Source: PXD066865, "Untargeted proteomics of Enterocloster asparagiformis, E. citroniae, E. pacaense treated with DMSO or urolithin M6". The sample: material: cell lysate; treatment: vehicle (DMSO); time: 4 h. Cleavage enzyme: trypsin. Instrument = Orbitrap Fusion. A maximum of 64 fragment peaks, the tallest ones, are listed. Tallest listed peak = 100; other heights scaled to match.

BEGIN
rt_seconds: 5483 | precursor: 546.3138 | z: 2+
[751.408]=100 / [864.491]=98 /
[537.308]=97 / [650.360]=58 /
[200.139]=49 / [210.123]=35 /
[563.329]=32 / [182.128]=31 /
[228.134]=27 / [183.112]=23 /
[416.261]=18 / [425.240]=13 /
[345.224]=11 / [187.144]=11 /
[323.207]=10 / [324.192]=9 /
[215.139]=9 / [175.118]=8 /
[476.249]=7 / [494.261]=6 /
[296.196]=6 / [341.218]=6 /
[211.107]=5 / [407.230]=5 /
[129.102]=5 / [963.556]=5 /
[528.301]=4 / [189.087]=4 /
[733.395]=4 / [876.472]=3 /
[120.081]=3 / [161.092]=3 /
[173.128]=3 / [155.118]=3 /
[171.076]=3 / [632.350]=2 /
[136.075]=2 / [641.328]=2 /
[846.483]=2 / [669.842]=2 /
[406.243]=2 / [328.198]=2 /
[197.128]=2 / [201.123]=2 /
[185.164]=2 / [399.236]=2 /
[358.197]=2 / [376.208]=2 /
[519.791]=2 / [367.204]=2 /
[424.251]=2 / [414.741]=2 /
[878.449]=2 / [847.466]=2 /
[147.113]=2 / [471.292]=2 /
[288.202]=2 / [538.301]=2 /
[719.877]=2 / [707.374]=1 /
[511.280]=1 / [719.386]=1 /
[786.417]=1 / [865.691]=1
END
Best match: QVITSFAGLR
Confidence: 0.99
Molecular formula: C49H82N14O14 | Calculated monoisotopic mass: 1090.6135 Da | Precursor mass error: -0.4 ppm | Intensity explained: 83% | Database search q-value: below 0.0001 | Residues whose order the peaks leave open: none
Matched peaks: y1+ at 175.118; y2+ at 288.202; y3+ at 345.224; y4+ at 416.261; y5+ at 563.329; y6+ at 650.360; y7+ at 751.408; y7++ at 376.208; y8+ at 864.491; y9+ at 963.556; b2+ at 228.134; b3+ at 341.218; y3-NH3+ at 328.198; y4-NH3+ at 399.236; y6-H2O+ at 632.350; y7-H2O+ at 733.395; y7-H2O++ at 367.204; y8-H2O+ at 846.483; y8-NH3+ at 847.466; b2-H2O+ at 210.123; b2-NH3+ at 211.107; b3-H2O+ at 323.207; b3-NH3+ at 324.192; b4-H2O+ at 424.251; b4-NH3+ at 425.240; b8-H2O+ at 786.417; a2+ at 200.139; precursor-H2O++ at 537.308; internal-TS-CO at 161.092; internal-TS-H2O at 171.076; internal-IT-CO at 187.144; internal-TS at 189.087; internal-IT-H2O at 197.128; internal-IT at 215.139; Imm-F at 120.081